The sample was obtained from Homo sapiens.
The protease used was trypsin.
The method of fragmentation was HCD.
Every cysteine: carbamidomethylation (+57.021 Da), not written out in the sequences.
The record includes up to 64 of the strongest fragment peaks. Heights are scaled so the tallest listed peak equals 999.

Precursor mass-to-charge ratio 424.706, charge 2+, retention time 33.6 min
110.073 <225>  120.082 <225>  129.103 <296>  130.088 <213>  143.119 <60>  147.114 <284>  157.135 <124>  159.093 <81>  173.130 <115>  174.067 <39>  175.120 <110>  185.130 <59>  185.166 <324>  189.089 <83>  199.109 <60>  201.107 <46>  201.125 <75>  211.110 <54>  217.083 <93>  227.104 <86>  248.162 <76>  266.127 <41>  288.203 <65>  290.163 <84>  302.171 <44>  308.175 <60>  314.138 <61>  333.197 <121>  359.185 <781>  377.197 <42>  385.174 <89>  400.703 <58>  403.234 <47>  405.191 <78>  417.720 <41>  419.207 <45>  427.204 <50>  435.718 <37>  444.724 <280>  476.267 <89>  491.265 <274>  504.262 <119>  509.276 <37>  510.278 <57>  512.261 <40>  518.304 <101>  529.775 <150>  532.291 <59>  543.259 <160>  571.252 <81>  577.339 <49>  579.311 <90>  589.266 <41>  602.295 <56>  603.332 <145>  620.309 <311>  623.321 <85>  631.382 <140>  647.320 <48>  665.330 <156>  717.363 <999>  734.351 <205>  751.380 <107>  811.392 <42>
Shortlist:
1. MPESAWK (99%)
Mods: none; Calculated mass: 847.3898 Da; Source protein: Ceramide synthase 1 (CERS1, P27544); Position in protein: 99-105; Measured neutral mass: 847.397 Da
Fragment assignments:
110.073 <225> [?]  120.082 <225> [?]  129.103 <296> [y1-H2O]  130.088 <213> [y1-NH3]  143.119 <60> [?]  147.114 <284> [y1]  157.135 <124> [?]  159.093 <81> [Imm-W]  173.130 <115> [?]  174.067 <39> [?]  175.120 <110> [?]  185.130 <59> [?]  185.166 <324> [?]  189.089 <83> [?]  199.109 <60> [?]  201.107 <46> [a2]  201.125 <75> [?]  211.110 <54> [?]  217.083 <93> [?]  227.104 <86> [?]  248.162 <76> [?]  266.127 <41> [?]  288.203 <65> [?]  290.163 <84> [?]  302.171 <44> [?]  308.175 <60> [?]  314.138 <61> [PES internal]  333.197 <121> [y2]  359.185 <781> [y6(2+)]  377.197 <42> [?]  385.174 <89> [PESA internal]  400.703 <58> [?]  403.234 <47> [?]  405.191 <78> [?]  417.720 <41> [?]  419.207 <45> [?]  427.204 <50> [?]  435.718 <37> [?]  444.724 <280> [?]  476.267 <89> [?]  491.265 <274> [y4]  504.262 <119> [?]  509.276 <37> [?]  510.278 <57> [?]  512.261 <40> [?]  518.304 <101> [?]  529.775 <150> [?]  532.291 <59> [?]  543.259 <160> [?]  571.252 <81> [PESAW internal]  577.339 <49> [?]  579.311 <90> [?]  589.266 <41> [?]  602.295 <56> [y5-H2O]  603.332 <145> [?]  620.309 <311> [y5]  623.321 <85> [?]  631.382 <140> [?]  647.320 <48> [?]  665.330 <156> [?]  717.363 <999> [y6]  734.351 <205> [?]  751.380 <107> [?]  811.392 <42> [?]